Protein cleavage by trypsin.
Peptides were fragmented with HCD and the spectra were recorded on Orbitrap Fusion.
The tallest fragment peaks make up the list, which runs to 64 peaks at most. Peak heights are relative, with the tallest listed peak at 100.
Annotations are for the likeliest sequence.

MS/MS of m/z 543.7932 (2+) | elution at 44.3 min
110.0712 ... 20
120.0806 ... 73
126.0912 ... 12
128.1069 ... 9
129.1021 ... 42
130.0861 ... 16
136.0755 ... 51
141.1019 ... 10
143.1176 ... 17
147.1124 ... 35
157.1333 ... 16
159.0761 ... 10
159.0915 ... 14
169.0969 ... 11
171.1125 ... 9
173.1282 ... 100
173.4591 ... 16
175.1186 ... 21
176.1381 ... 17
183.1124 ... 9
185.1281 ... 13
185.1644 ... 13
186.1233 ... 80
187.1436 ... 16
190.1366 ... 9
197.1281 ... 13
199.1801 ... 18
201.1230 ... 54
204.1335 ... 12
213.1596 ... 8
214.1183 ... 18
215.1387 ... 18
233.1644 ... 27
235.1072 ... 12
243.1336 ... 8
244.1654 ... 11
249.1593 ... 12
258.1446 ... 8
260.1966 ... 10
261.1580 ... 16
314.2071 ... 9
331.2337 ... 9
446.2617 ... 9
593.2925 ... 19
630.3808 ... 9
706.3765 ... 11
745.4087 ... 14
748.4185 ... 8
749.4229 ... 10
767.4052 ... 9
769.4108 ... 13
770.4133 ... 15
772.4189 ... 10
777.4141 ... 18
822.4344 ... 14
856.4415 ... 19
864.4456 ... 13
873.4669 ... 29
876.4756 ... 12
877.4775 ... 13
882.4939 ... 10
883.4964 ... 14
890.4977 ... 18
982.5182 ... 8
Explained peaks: y1-H2O 129.1021; y1-NH3 130.0861; y1 147.1124; a2 186.1233; b2 214.1183; y2 260.1966; y3-NH3 314.2071; y3 331.2337; y4 446.2617; y6 630.3808; y7 745.4087; y8-NH3 856.4415; y8 873.4669
Hits:
1) NVQDALDALK, probability 99%
Modifications: none
Cleavages seen: 7 of 9
Observed mass: 1085.572 Da
Order not shown by the fragments: N1-V2, A5-L6